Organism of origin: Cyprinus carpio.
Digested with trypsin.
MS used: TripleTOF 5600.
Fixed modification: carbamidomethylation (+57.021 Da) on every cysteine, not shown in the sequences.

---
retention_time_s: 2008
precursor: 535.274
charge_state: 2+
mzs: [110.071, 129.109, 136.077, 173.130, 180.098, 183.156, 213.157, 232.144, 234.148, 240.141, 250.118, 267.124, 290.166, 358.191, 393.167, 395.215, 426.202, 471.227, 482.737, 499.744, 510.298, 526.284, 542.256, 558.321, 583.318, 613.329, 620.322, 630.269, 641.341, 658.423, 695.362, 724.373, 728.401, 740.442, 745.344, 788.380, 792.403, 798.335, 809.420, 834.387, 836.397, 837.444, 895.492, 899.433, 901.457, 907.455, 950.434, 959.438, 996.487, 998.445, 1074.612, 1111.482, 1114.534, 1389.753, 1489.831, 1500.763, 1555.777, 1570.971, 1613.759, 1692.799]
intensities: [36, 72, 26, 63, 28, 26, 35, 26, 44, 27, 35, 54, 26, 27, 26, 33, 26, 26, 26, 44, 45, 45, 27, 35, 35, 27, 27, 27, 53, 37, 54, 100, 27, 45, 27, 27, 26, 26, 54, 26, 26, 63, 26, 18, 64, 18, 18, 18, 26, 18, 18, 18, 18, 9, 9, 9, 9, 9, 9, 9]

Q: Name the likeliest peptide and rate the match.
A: APLM(ox)MYISK
Assignment confidence: strong, 95%

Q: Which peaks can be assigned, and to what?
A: [(234.148, "y2"), (510.298, "y4"), (641.341, "y5"), (788.380, "y6"), (901.457, "y7"), (542.256, "b5-18"), (136.077, "imm Y")]